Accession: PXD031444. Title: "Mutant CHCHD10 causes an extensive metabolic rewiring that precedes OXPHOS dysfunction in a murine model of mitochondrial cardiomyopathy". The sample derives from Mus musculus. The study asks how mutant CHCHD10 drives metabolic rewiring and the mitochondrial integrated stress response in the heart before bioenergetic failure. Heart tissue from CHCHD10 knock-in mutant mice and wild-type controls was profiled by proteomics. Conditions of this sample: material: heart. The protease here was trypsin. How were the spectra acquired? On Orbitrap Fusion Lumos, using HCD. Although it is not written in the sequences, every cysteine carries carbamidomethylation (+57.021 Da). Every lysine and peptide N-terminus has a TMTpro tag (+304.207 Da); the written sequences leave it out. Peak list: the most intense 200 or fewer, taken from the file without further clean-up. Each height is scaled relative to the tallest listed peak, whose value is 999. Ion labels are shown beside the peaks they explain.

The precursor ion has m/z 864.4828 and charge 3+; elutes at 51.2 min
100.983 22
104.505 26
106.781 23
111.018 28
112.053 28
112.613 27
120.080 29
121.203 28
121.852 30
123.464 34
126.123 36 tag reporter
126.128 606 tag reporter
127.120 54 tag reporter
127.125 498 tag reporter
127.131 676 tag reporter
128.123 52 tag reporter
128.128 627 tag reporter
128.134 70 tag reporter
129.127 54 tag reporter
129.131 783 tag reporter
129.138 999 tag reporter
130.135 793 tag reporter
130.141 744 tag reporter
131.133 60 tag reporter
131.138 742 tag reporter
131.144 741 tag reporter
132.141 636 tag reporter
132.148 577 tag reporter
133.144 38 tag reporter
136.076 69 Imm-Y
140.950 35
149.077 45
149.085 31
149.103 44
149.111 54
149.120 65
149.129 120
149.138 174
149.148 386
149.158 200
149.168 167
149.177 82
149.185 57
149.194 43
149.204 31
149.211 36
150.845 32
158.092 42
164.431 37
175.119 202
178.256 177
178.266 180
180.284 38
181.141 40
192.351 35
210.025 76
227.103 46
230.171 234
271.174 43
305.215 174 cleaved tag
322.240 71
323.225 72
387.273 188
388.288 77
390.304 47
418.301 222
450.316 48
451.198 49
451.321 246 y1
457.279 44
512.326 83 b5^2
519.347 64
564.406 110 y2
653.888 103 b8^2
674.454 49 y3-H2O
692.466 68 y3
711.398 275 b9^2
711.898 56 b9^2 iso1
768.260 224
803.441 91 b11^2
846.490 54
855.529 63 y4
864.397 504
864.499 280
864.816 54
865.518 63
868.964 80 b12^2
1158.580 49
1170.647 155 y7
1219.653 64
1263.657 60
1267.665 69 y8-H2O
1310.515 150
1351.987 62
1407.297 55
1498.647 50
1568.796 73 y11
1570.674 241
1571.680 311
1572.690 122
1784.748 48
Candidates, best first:
  GAASKPADDPSMYQLK (99%)
Mods: only the fixed ones; Formula: C96[13C]21H190N22[15N]6O34S; Monoisotopic mass: 2590.4247 Da; Bond coverage: 8 of 15; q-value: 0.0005; Taxon: Mus musculus; Measured neutral mass: 2590.427 Da; Residues whose order the peaks leave open: G1-K5, P6-D8, P10-S11